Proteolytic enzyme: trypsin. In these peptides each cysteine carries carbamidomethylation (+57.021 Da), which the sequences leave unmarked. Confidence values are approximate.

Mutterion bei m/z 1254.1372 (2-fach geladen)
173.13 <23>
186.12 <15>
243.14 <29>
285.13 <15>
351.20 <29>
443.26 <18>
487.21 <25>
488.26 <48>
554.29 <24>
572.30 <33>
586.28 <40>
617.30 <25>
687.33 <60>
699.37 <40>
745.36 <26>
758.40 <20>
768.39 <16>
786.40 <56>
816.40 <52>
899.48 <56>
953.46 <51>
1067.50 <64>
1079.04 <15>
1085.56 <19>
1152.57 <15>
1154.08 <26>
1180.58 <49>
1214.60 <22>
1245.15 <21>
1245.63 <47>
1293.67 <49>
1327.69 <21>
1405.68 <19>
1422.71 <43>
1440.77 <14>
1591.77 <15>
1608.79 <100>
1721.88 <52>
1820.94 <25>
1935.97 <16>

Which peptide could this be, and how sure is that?
TVGGKEDVIWELLNHAQEHFGK
How sure: confident, 99%
Other candidates: none

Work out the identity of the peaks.
173.13 a2 | 186.12 y2-H2O | 243.14 int(GGK) | 285.13 int(HF) | 351.20 y3 | 443.26 b5 | 488.26 y4 | 554.29 b6-H2O | 572.30 b6 | 617.30 y5 | 687.33 b7 | 745.36 y6 | 758.40 a8 | 768.39 b8-H2O | 786.40 b8 | 816.40 y7 | 899.48 b9 | 953.46 y8 | 1067.50 y9 | 1079.04 b19²⁺ | 1085.56 b10 | 1152.57 b20²⁺ | 1154.08 y20²⁺ | 1180.58 y10 | 1214.60 b11 | 1245.63 precursor-NH3²⁺ | 1293.67 y11 | 1327.69 b12 | 1405.68 y12-NH3 | 1422.71 y12 | 1440.77 b13 | 1591.77 y13-NH3 | 1608.79 y13 | 1721.88 y14 | 1820.94 y15 | 1935.97 y16

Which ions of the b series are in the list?
b5, b6, b7, b8, b9, b10, b11, b12, b13, b19 and b20.